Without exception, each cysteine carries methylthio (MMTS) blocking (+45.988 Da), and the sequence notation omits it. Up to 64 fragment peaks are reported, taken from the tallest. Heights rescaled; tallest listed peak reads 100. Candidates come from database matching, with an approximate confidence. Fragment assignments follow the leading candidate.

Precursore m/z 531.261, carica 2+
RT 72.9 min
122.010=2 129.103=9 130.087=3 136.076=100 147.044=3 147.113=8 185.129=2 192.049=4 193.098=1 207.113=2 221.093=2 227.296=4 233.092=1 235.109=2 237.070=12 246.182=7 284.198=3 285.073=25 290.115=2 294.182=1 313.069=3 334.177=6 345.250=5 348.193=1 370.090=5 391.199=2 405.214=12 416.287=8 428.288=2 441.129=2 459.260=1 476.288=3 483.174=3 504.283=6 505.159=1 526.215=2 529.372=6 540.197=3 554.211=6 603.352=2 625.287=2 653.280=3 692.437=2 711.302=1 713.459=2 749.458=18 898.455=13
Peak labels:
129.10,y1-18
130.09,y1-17
136.08,immonium Y
147.11,y1
185.13,IA internal
193.10,GY-28 internal
221.09,GY internal
246.18,y2
284.20,IAV internal
285.07,a2
313.07,b2
334.18,GYI internal
345.25,y3
348.19,YIA internal
370.09,b3
405.21,GYIA internal
416.29,y4
483.17,CGYI internal
529.37,y5
692.44,y6
749.46,y7
898.46,y8
Candidate sequences: {"YCGYIAVVK": "very strong"}
Elemental formula: C49H76N10O12S2; Monoisotopic mass: 1060.5086 Da; Share of listed intensity explained: 77%; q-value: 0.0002; Observed mass: 1060.507 Da; Stretches of unproven order: none

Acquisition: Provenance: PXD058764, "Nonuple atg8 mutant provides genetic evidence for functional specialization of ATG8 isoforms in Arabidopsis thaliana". Sample origin: Arabidopsis thaliana. The sample: strain: Col-0; material: seedlings, 7-day-old; extract: streptavidin pull-down of biotinylated proteins, on-bead trypsin digest. For digestion, trypsin was used. Run on Orbitrap Exploris 480, fragmented with HCD.